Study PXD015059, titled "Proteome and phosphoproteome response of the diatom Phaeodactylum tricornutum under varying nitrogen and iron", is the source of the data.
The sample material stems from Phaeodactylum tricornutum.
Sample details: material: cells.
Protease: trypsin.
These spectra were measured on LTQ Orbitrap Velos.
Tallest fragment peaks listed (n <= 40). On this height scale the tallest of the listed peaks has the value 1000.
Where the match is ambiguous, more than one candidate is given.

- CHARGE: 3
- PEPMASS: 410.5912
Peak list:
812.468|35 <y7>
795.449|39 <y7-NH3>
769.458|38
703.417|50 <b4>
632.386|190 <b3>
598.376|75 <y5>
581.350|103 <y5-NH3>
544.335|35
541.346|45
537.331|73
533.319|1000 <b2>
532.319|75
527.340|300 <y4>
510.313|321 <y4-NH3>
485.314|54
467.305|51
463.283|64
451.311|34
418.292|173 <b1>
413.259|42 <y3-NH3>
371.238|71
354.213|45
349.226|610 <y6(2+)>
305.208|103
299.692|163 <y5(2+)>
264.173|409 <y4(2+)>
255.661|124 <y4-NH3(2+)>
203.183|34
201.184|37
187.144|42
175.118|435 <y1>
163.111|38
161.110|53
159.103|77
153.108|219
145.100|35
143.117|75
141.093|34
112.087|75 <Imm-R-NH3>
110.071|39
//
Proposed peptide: [iTRAQ8plex]-LN[Deamidated]VAPVRR
Conf.: secure, 99%
Matched intensity: 75% | Cleavages seen: 5 of 7 | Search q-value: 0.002 | From protein: Small ribosomal subunit protein uS5 (PTTT1_LOCUS50395, A0A8J9TYP1) | Residues: 145-152 | Protein's organism: Phaeodactylum tricornutum | Measured neutral mass: 1228.752 Da | Order taken from the database: P5-R7